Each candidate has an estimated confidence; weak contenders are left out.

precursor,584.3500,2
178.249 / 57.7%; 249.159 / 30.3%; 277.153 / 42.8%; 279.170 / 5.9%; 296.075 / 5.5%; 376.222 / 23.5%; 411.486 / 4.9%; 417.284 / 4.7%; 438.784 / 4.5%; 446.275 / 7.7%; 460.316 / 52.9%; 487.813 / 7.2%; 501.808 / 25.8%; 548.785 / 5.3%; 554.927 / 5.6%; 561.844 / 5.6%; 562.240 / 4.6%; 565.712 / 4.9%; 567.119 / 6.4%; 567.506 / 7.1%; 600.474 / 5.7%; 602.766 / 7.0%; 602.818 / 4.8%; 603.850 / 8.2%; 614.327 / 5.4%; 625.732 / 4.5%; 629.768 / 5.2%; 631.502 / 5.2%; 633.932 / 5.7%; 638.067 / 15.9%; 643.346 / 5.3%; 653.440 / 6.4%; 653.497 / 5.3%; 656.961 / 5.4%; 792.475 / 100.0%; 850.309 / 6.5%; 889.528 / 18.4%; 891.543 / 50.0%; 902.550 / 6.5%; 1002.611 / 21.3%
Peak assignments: y2 (279.170); y6 (792.475); y7 (891.543); y7(2+) (446.275); b2 (277.153); b3 (376.222); b7 (889.528); b8 (1002.611); b8(2+) (501.808); a2 (249.159)
Peptide call: LYVPRFLLF
Probability correct: 99%
Alternative assignments: none
Calculated monoisotopic mass: 1166.6852 Da
Precursor error: +0.2 ppm
Bond coverage: 4 of 8
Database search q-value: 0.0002
Observed mass: 1166.685 Da
Residues whose order the peaks leave open: L1-Y2, P4-L7

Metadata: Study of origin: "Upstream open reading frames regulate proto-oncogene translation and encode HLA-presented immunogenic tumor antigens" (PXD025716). The sample analysed here came from Homo sapiens. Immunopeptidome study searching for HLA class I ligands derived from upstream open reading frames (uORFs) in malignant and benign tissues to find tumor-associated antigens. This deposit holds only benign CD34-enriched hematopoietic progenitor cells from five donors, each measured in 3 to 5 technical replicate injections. The sample: material: CD34-enriched hematopoietic progenitor cells from mobilized blood; clinical group: benign (no hematological malignancy); extract: HLA class I peptides (W6/32 immunoaffinity); method: nano-LC-MS/MS, Orbitrap Fusion Lumos, CID, positive. The spectra come from peptides that were not subjected to protease digestion. Fragmentation technique: CID.